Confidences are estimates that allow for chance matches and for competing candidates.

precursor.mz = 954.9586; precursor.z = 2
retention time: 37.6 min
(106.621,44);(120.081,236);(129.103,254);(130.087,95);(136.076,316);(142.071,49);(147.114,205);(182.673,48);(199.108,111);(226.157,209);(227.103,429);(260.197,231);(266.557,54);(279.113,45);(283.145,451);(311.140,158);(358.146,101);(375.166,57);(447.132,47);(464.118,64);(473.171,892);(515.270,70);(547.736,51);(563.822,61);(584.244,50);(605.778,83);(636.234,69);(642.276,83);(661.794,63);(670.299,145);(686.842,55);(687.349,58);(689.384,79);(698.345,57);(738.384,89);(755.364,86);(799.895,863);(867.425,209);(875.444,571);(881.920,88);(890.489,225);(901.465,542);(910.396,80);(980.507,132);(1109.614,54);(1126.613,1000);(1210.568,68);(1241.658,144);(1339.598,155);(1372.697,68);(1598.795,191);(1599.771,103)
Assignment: FYPEMDPKPDSNVEIK
Match probability: 99%
Lower-ranked matches: none in contention
Modifications: none
Theoretical neutral mass: 1907.8975 Da
Mass error: +2.7 ppm
Bonds covered: 8 of 15
Source protein: Homocitrate dehydratase, mitochondrial (ACO2, P39533)
Location: 546-561
Protein's organism: Saccharomyces cerevisiae
Order not fixed by the main ion series: F1-Y2, P3-E4, P7-K8, P9-D10, S11-E14
Peak identities:
120.08 → Imm-F
129.10 → y1-H2O
130.09 → y1-NH3
136.08 → Imm-Y
147.11 → y1
199.11 → int(PE-CO)
226.16 → int(PK)
227.10 → int(PE)
260.20 → y2
283.15 → a2
311.14 → b2
358.15 → int(PEM)
473.17 → int(PEMD)
563.82 → y10++
642.28 → int(PDSNVE)
686.84 → y12++
687.35 → y12++ isotope
689.38 → y6
799.90 → y14++
881.92 → b15++
901.47 → y8
1126.61 → y10
1241.66 → y11
1372.70 → y12
1598.80 → y14

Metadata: The analysed material came from Saccharomyces cerevisiae. The study screens AMPylated (and phosphorylated) proteins in yeast mitochondria from wild-type cells and cells lacking the SelO-family AMPylase Fmp40. Percoll-purified mitochondria from both strains were analysed label-free, alongside Trx3-myc pull-downs from both backgrounds. A role for Atp16 serine 29 modification in ATP synthase coupling was then tested with point mutants. Sample details: material: mitochondria; genotype: wild type; method: Orbitrap Exploris 480, DDA positive mode. Proteins were subjected to digestion with trypsin. The peptide ions were fragmented by HCD.